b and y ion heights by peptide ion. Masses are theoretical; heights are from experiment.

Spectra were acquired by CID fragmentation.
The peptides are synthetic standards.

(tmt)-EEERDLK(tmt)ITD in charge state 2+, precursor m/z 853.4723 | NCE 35
359.213; 9 [b1]
488.255; 19 [b2]
501.259; 2 [b6^2+]
545.327; 13 [y7^2+]
609.848; 29 [y8^2+]
617.298; 28 [b3]
674.370; 40 [y9^2+]
679.888; 100 [b7^2+]
705.434; 12 [y4]
736.430; 86 [b8^2+]
773.399; 36 [b4]
786.953; 83 [b9^2+]
818.518; 94 [y5]
888.426; 85 [b5]
933.545; 24 [y6]
1001.510; 8 [b6]
1089.646; 19 [y7]
1218.689; 15 [y8]
1347.732; 5 [y9]
1358.768; 1 [b7]

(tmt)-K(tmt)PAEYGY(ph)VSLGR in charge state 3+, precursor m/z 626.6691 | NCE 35
232.140; 20 [y2]
294.218; 63 [b1^2+]
342.744; 5 [b2^2+]
345.224; 11 [y3]
378.263; 25 [b3^2+]
387.681; 1 [y6^2+]
416.192; 2 [y7^2+]
432.257; 16 [y4]
442.784; 100 [b4^2+]
497.723; 6 [y8^2+]
524.316; 48 [b5^2+]
531.325; 14 [y5]
552.826; 43 [b6^2+]
562.245; 3 [y9^2+]
587.428; 86 [b1]
597.763; 5 [y10^2+]
646.290; 19 [y11^2+]
674.341; 64 [b7^2+]
684.481; 13 [b2]
723.875; 51 [b8^2+]
755.518; 3 [b3]
767.391; 20 [b9^2+]
774.355; 9 [y6]
823.933; 14 [b10^2+]
831.376; 44 [y7]
852.444; 58 [b11^2+]
884.561; 9 [b4]
994.439; 45 [y8]
1047.624; 2 [b5]
1123.482; 4 [y9]
1194.519; 8 [y10]
1291.572; 45 [y11]

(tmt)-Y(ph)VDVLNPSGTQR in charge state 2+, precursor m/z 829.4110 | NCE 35
303.178; 2 [y2]
404.225; 2 [y3]
461.247; 6 [y4]
473.200; 13 [b1]
543.781; 1 [y10^2+]
548.279; 3 [y5]
572.268; 7 [b2]
593.315; 1 [y11^2+]
645.331; 77 [y6]
687.295; 100 [b3]
759.374; 38 [y7]
786.364; 29 [b4]
872.458; 24 [y8]
899.448; 37 [b5]
971.527; 90 [y9]
1013.491; 81 [b6]
1086.554; 11 [y10]
1110.543; 2 [b7]
1185.622; 12 [y11]
1483.703; 5 [b11]